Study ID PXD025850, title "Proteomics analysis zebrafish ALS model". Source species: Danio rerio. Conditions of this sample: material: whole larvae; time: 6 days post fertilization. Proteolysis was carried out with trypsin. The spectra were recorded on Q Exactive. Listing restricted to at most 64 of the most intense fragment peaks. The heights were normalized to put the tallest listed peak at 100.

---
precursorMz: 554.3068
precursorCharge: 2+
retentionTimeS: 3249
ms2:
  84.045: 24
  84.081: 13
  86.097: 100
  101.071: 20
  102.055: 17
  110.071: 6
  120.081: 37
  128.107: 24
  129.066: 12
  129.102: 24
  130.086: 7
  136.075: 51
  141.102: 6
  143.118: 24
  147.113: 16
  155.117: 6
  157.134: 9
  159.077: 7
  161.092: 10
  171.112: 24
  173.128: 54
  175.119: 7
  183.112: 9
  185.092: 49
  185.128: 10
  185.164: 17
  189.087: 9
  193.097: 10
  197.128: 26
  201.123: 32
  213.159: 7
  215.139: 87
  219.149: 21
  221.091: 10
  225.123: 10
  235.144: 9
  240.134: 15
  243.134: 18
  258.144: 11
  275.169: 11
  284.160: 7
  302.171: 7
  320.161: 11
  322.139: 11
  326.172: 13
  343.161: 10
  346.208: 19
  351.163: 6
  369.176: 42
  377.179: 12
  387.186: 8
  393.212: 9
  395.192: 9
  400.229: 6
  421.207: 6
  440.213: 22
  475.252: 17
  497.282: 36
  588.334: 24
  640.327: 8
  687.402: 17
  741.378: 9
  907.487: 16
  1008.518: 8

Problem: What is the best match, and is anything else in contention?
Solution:
1. VTGYVIEAQK - 0.99

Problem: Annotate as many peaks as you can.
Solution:
86.097	Imm-L/I
173.128	a2
136.075	Imm-Y
201.123	b2
129.102	y1-H2O
84.045	Imm-E-H2O
588.334	y5
101.071	Imm-Q
346.208	y3
687.402	y6
102.055	Imm-E
475.252	y4
147.113	y1
907.487	y8
240.134	b3-H2O
84.081	Imm-K-NH3
258.144	b3
322.139	internal TGY
275.169	y2
320.161	internal GYV
393.212	a4
183.112	b2-H2O
130.086	y1-NH3
421.207	b4